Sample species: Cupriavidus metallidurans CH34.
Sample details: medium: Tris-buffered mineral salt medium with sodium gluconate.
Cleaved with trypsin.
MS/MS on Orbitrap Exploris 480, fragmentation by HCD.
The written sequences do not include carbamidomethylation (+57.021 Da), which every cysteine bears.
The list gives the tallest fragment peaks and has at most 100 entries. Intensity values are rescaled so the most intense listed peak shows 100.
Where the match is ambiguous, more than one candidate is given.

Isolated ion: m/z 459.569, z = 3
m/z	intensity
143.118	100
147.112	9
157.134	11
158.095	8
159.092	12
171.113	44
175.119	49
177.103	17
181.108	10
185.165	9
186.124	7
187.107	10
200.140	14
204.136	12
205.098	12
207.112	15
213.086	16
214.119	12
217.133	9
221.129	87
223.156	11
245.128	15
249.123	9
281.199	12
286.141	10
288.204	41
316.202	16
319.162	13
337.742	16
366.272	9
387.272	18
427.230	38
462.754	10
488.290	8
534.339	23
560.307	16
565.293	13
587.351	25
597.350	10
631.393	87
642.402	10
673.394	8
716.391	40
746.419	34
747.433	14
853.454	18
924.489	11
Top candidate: TFGFAHEVEALR
Estimated confidence: 0.99
Close rivals: none
Modifications: none | Intensity explained: 34% | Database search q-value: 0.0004 | Protein match: UDP-3-O-acyl-N-acetylglucosamine deacetylase (lpxC, Q1LIN3) | Residues: 190-201 | Protein's organism: Cupriavidus metallidurans | Observed mass: 1375.685 Da | Order not shown by the fragments: T1-F2, G3-F4, E9-A10
Identified fragments:
ion	m/z
y1	175.119
y2	288.204
y4	488.290
y5	587.351
y6	716.391
y7	853.454
y7++	427.230
y8	924.489
y8++	462.754
b2	249.123
y1-NH3	158.095
a2	221.129
Probably mixed in: AVDPFVLR/2 at m/z 458.77, with b2 171.113, b3 286.141, y3 387.272, y4 534.339, y5 631.393, y6 746.419